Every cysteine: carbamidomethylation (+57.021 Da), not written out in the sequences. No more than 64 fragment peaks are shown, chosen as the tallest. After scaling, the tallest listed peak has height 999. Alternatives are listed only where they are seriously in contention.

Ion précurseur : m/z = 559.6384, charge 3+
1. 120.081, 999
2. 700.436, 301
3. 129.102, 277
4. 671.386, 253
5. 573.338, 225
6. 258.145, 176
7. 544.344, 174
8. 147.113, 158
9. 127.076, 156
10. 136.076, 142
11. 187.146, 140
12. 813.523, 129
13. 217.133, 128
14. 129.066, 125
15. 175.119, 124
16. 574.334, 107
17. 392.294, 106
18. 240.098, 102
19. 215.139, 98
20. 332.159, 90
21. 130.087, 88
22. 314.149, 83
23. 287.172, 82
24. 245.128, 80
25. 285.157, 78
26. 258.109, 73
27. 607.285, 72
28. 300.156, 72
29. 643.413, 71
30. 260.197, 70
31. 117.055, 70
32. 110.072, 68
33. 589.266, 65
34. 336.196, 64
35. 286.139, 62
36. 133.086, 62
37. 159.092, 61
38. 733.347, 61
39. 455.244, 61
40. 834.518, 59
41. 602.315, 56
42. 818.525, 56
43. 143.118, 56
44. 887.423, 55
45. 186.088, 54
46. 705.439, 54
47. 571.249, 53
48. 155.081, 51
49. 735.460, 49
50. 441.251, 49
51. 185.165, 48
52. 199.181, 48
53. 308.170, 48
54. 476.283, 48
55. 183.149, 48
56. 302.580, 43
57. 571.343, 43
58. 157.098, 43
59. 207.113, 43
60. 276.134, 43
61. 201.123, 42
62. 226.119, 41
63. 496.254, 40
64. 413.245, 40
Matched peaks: 120.08 is imm. F, 700.44 is y7, 129.10 is y1-18, 544.34 is y5, 147.11 is y1, 813.52 is y8, 240.10 is b2-18, 332.16 is PFS internal, 130.09 is y1-17, 314.15 is PFS-18 internal, 285.16 is VGQ internal, 258.11 is b2, 607.29 is PFSFQ internal, 643.41 is y6, 260.20 is y2, 589.27 is b5, 571.25 is b5-18
What it could be:
1) EQPFSFQLGVGQVIK, near certain, 99%
Mods: none
Elemental formula: C78H121N19O22
Explained intensity: 44%
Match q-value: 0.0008
Protein's organism: Tenebrio molitor

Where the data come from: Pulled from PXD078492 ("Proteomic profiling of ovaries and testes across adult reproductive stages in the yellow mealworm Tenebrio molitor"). Biological source: Tenebrio molitor. Recorded for this sample: material: ovary; time: 1 days post-eclosion. Digestion of the proteins employed trypsin. Instrument: Q Exactive HF (fragmentation by HCD).